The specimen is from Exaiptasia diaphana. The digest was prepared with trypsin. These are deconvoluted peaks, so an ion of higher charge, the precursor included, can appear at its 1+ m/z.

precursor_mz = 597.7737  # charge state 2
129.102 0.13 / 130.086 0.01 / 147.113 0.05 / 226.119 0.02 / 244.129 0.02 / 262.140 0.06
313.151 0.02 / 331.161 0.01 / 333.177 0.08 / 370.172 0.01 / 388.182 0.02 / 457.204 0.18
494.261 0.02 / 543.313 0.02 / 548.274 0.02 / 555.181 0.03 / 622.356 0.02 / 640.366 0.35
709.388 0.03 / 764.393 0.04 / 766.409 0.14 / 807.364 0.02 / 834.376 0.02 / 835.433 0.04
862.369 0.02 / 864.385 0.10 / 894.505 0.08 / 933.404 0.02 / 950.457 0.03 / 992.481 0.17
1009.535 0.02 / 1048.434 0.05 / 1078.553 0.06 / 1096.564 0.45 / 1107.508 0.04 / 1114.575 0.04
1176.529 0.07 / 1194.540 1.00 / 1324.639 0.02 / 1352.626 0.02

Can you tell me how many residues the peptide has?
The peptide is 11 residues long.

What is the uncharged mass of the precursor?
1193.533 Da, where the mass equals 2 times (m/z − 1.00728).

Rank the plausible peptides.
SDKGS[+79.9663]PPIADK
How sure: very high

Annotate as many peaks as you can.
1194.540 (precursor), 640.366 (y6), 457.204 (b5-H3PO4), 992.481 (y9), 766.409 (y8-H3PO4), 129.102 (y1-H2O), 864.385 (y8), 894.505 (y9-H3PO4), 333.177 (y3), 262.140 (y2), 1048.434 (b10), 147.113 (y1), 764.393 (b8-H3PO4), 835.433 (b9-H3PO4), 1107.508 (y10), 950.457 (b10-H3PO4), 555.181 (b5), 709.388 (y7-H3PO4), 862.369 (b8), 494.261 (int(PPIAD)), 244.129 (y2-H2O), 622.356 (y6-H2O), 543.313 (y5), 313.151 (b3-H2O), 834.376 (a8), 388.182 (b4), 807.364 (y7), 933.404 (b9), 1009.535 (y10-H3PO4), 130.086 (y1-NH3), 331.161 (b3), 370.172 (b4-H2O)